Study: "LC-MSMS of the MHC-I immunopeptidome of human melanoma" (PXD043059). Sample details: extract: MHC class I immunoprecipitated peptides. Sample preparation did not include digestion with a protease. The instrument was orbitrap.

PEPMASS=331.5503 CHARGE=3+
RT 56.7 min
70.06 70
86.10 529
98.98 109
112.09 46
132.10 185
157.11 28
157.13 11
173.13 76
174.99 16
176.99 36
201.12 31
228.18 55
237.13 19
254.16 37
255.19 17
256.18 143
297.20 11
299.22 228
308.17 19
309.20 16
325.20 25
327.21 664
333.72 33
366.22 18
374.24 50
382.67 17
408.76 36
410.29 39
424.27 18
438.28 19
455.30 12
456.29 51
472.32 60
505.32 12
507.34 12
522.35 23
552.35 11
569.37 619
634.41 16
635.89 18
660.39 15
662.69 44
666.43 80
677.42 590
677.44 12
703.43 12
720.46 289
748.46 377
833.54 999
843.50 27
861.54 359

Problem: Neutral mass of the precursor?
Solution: Evaluating 3 × (m/z − 1.00728) gives 991.629 Da.

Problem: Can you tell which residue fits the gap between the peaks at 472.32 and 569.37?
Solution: The gap comes to 97.05. The residue that fits is proline (P), residue mass 97.05.

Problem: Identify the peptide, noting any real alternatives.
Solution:
#1 RVAPPRALL (confidence 0.99)

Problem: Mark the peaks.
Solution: Imm-L/I at 86.10, Imm-R-17 at 112.09, y1 at 132.10, a2 at 228.18, int PR at 254.16, b2 at 256.18, a3 at 299.22, b3-18 at 309.20, int PRA at 325.20, b3 at 327.21, y6(2+) at 333.72, b7-17(2+) at 366.22, b4 at 424.27, int PRAL at 438.28, y4-17 at 455.30, y4 at 472.32, y5-17 at 552.35, y5 at 569.37, b6-17 at 660.39, y6 at 666.43, b6 at 677.42, a7 at 720.46, b7 at 748.46, a8 at 833.54, b8 at 861.54